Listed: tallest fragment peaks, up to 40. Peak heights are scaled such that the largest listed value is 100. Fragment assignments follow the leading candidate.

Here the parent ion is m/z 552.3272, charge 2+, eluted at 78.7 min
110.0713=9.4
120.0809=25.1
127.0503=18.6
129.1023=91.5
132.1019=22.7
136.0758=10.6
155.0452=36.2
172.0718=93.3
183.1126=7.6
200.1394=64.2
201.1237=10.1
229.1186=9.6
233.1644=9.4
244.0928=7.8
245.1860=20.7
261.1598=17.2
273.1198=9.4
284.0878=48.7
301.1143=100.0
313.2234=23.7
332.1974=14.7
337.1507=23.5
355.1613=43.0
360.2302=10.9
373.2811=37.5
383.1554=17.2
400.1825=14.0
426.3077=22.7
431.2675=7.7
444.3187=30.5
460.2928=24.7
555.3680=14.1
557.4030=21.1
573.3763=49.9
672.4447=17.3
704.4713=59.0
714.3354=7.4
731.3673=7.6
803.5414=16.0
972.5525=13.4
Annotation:
ion	m/z
y(1) +I	132.1019
y(2) +L	245.1860
y(3) +K	373.2811
y(4) +A	444.3187
y(5) +L	557.4030
y(6) +F	704.4713
y(7) +V	803.5414
b(2) +GN	172.0718
b(3) +E	301.1143
b(4) +V	400.1825
b(7) +FLA	731.3673
b(9) +KL	972.5525
y(4)-H2O	426.3077
b(2)-NH3	155.0452
b(3)-NH3	284.0878
b(4)-NH3	383.1554
a(3)	273.1198
AK internal	200.1394
EV-CO internal	201.1237
EV internal	229.1186
FL-CO internal	233.1644
NE internal	244.0928
FL internal	261.1598
LAK internal	313.2234
FLA internal	332.1974
VFL internal	360.2302
VFLA internal	431.2675
FLAK internal	460.2928
imm(F)	120.0809
Candidates, best first:
* GNEVFLAKLI [confident]
Mods: none | Mass error: +1.1 ppm | Matched intensity: 73% | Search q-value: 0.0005 | Taxon: Homo sapiens | Precursor neutral mass: 1102.640 Da | Order not shown by the fragments: G1-N2

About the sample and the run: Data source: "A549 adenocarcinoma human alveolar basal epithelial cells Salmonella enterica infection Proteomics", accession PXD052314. Organisms in this study: Escherichia coli and Homo sapiens. Conditions of this sample: strain: A549; material: cells. The samples were not digested with a protease. Spectra were acquired by HCD fragmentation; the instrument was Orbitrap Exploris 480.